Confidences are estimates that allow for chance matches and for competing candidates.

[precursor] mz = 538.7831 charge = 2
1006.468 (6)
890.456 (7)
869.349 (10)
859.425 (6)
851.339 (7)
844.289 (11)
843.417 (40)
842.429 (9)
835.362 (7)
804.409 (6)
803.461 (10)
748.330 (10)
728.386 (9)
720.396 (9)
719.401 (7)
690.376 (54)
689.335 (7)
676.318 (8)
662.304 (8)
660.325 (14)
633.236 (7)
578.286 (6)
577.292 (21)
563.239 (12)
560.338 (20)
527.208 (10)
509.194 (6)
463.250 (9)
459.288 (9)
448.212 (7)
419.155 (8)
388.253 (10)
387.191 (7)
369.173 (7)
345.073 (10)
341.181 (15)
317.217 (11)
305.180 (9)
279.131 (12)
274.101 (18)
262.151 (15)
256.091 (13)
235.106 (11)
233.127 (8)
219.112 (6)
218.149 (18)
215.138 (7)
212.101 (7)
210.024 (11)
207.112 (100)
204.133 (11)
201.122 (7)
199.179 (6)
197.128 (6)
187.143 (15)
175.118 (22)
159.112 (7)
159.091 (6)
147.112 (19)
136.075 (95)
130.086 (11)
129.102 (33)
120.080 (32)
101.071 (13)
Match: GDTILNSATGK
Certainty: confident, 99%
Calculated mass: 1075.5510 Da
Precursor error: +0.6 ppm
Matched intensity: 24%
Bonds covered: 7 of 10
Source protein: Elongation factor G 2 (fusA2, Q9KPM5)
Position in protein: 336-346
Order not shown by the fragments: G1-T3, S7-A8
Identified fragments: 129.102 y1-H2O, 130.086 y1-NH3, 147.112 y1, 204.133 y2, 256.091 b3-H2O, 274.101 b3, 305.180 y3, 369.173 b4-H2O, 387.191 b4, 463.250 y5, 577.292 y6, 690.376 y7, 803.461 y8

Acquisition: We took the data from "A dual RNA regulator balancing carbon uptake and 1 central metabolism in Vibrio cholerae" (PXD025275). Sample species: Vibrio cholerae O1 biovar El Tor str. N16961. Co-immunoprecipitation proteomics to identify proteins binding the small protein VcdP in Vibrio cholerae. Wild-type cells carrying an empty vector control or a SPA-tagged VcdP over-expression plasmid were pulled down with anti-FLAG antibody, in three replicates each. Sample details: material: cell lysate immunoprecipitate; genotype: wild type with empty vector control; treatment: anti-FLAG pull-down; medium: LB; time: mid-log phase. The proteins were cleaved with trypsin. The fragmentation method was HCD, and the measurements were made on Q Exactive Plus.